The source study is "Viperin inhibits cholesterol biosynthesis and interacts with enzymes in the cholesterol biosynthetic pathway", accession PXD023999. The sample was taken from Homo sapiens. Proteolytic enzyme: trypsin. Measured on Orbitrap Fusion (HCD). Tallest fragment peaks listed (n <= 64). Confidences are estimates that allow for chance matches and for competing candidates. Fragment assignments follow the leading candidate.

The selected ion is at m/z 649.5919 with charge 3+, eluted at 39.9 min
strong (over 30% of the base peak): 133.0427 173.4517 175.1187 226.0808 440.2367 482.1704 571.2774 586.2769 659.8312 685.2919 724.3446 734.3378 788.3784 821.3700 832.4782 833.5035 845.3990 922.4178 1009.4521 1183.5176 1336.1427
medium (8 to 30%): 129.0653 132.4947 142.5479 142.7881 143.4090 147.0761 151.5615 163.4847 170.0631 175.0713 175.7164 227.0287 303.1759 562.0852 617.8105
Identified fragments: 133.0427 Imm-C(cam); 147.0761 a2; 175.0713 b2; 175.1187 y1; 303.1759 y2; 440.2367 y3; 571.2774 y4; 685.2919 y12++; 734.3378 y5; 821.3700 y6; 922.4178 y7; 1009.4521 y8; 1183.5176 y10
First choice: SSC[Carbamidomethyl]NEGESSSTSYMHQR [99%]
Modifications: carbamidomethylation on C3; Formula: C74H115N25O33S2; Calculated mass: 1945.7531 Da; Precursor mass error: +0.4 ppm; Share of listed intensity explained: 47%; Source protein: MAX gene-associated protein (MGA, Q8IWI9)